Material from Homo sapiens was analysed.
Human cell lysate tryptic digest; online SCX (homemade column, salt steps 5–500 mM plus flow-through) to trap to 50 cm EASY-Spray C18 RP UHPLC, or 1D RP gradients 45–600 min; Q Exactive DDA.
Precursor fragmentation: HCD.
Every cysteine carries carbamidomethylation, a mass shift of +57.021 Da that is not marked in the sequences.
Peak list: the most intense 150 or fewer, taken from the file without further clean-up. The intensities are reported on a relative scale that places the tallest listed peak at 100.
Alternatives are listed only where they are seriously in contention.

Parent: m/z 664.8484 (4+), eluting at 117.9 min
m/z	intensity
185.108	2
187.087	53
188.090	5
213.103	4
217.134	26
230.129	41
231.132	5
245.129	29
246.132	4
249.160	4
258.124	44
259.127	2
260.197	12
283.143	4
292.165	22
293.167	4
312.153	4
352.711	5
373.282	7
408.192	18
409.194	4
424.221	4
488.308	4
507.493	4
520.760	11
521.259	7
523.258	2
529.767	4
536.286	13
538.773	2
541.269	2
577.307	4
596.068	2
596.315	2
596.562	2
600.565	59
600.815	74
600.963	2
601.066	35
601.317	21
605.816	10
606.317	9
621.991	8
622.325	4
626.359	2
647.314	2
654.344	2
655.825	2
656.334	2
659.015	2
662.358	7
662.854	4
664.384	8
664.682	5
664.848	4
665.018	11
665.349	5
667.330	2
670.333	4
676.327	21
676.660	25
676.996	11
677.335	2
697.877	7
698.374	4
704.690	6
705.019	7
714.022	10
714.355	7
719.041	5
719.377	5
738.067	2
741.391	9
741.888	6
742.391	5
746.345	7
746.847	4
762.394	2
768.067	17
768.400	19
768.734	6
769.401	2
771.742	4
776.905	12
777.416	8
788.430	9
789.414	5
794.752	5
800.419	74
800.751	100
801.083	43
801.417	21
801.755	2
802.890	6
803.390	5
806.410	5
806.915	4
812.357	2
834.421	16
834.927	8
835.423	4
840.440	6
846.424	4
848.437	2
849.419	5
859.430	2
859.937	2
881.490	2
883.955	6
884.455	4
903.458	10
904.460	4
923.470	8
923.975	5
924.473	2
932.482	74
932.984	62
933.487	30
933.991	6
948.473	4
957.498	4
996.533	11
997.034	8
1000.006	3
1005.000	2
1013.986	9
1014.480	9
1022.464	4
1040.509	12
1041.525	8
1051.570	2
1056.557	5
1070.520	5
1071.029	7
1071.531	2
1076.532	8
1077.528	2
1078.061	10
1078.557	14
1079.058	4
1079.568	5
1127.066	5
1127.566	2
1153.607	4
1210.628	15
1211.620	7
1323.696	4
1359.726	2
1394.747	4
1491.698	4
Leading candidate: AWPFYKPVDASALGLHDYHDIIK 99%
PTMs: none; Formula: C127H182N30O33; Share of listed intensity explained: 74%; Backbone bonds with an ion: 19 of 22; Source protein: Bromodomain-containing protein 2 (BRD2, P25440)
Fragment assignments:
int. PF-CO	217.134
a(2)	230.129
a(2) iso1	231.132
int. PF	245.129
int. PF iso1	246.132
b(2)	258.124
b(2) iso1	259.127
y(2)	260.197
int. YK	292.165
int. YK iso1	293.167
int. PVD	312.153
y(3)	373.282
int. PFY	408.192
int. PFY iso1	409.194
y(4)	488.308
y(8)++	520.760
y(8)++ iso1	521.259
int. PFYK	536.286
y(9)++	577.307
y(21)++++	600.565
y(21)++++ iso1	600.815
y(21)++++ iso2	601.066
y(21)++++ iso3	601.317
y(10)++	605.816
y(10)++ iso1	606.317
y(17)+++	621.991
y(17)+++ iso1	622.325
y(11)++	662.358
y(11)++ iso1	662.854
p++++	664.848
b(12)++	667.330
y(12)++	697.877
y(12)++ iso1	698.374
y(19)+++	719.041
y(19)+++ iso1	719.377
y(13)++	741.391
y(13)++ iso1	741.888
y(13)++ iso2	742.391
y(20)+++	768.067
y(20)+++ iso1	768.400
y(20)+++ iso2	768.734
y(14)++	776.905
y(6)	788.430
y(21)+++	800.419
y(21)+++ iso1	800.751
y(21)+++ iso2	801.083
y(21)+++ iso3	801.417
y(15)++	834.421
y(15)++ iso1	834.927
y(15)++ iso2	835.423
y(16)++	883.955
y(16)++ iso1	884.455
y(7)	903.458
y(7) iso1	904.460
y(17)-H2O++	923.470
y(17)-H2O++ iso1	923.975
y(17)-H2O++ iso2	924.473
y(17)++	932.482
y(17)++ iso1	932.984
y(17)++ iso2	933.487
y(17)++ iso3	933.991
y(18)++	996.533
y(18)++ iso1	997.034
y(8)	1040.509
b(19)-NH3++	1076.532
y(19)++	1078.061
y(19)++ iso1	1078.557
y(19)++ iso2	1079.058
y(19)++ iso3	1079.568
y(9)	1153.607
y(10)	1210.628
y(11)	1323.696
y(12)	1394.747